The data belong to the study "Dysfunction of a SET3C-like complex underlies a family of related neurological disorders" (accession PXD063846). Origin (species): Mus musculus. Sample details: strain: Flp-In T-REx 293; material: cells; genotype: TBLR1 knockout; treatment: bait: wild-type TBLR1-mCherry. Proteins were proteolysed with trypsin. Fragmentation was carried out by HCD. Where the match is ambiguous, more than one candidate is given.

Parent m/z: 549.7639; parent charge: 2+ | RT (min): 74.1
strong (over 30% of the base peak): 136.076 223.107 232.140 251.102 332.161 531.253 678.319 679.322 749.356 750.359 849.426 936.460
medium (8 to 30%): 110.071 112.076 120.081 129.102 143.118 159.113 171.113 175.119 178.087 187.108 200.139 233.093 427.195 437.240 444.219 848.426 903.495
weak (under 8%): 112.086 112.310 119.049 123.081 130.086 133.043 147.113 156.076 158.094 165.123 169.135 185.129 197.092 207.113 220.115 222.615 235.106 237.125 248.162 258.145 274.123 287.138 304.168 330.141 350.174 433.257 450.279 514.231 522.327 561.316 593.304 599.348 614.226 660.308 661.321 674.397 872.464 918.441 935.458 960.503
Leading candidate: YSVAFSPDGR (0.99)
Modifications: none
Elemental formula: C49H71N13O16
Calculated monoisotopic mass: 1097.5142 Da
Mass error: -0.8 ppm
Share of listed intensity explained: 55%
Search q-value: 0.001
Source protein: F-box-like/WD repeat-containing protein TBL1XR1 (Tbl1xr1, Q8BHJ5)
Residues: 446-455
Protein's organism: Mus musculus
Peaks accounted for:
imm. Y: 136.076
y2: 232.140
y7: 749.356
y6: 678.319
y5: 531.253
b3-H2O: 332.161
b2: 251.102
a2: 223.107
b2-H2O: 233.093
y4: 444.219
imm. F: 120.081
internal-SV-CO: 159.113
y1: 175.119
internal-VA-CO: 143.118
y4-NH3: 427.195
y8: 848.426
internal-VA: 171.113
internal-SV: 187.108
internal-SVA: 258.145
y9: 935.458
y6-H2O: 660.308
internal-FS: 235.106
imm. R-NH3: 112.086
b3: 350.174
internal-FS-CO: 207.113
y1-NH3: 158.094
y3-NH3: 330.141